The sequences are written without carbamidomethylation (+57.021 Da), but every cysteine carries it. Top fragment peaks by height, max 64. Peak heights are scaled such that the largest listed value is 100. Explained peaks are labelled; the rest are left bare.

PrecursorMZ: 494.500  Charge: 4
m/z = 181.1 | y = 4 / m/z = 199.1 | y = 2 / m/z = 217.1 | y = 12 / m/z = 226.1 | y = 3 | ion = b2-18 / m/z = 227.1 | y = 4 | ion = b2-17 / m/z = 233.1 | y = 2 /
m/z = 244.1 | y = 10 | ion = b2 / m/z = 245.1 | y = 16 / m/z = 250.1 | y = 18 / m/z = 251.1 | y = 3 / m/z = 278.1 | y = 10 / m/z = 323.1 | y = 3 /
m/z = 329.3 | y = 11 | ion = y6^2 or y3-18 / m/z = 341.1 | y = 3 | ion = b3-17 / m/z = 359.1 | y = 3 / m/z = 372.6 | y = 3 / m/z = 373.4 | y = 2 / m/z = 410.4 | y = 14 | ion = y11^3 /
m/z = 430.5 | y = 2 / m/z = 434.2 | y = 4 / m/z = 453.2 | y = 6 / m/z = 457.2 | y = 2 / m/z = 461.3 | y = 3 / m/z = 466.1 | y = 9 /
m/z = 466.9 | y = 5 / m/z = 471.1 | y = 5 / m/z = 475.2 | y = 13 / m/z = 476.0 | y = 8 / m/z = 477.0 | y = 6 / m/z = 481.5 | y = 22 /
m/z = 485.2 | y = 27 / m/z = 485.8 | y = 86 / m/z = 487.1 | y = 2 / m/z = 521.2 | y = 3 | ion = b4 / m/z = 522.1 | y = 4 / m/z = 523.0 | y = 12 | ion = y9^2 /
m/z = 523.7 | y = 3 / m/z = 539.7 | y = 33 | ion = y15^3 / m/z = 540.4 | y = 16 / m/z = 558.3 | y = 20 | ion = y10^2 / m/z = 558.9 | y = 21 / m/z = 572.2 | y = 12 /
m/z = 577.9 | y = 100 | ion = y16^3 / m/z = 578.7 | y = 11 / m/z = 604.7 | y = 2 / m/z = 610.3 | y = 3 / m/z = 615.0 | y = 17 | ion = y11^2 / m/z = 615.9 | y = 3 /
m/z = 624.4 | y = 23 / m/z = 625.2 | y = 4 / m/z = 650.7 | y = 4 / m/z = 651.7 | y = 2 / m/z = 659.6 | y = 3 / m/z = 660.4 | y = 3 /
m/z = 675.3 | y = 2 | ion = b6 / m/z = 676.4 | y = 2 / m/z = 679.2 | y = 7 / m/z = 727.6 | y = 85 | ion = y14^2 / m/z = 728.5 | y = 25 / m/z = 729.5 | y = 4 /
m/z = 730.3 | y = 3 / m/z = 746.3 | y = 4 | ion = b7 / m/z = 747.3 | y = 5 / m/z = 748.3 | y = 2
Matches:
- DQNYPGAIAIHHPNVAEK isolated at M+1 (high, 90%)
PTMs: none
Chemical formula: C87H132N26O27
Monoisotopic mass: 1972.9755 Da
Explained intensity: 42%
Precursor neutral mass: 1973.971 Da (M+1 peak)
Residues the ladder does not order: D1-Q2, P5-G6, I10-K18

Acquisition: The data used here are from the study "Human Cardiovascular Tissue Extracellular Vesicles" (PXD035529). Recorded for this sample: organism: Homo sapiens; material: aortic valve tissue extracellular vesicles. Proteins were digested with trypsin. Spectra were acquired by CID fragmentation; the instrument was Orbitrap Fusion Lumos. Low-resolution MS/MS; allow 0.5 m/z on fragment masses.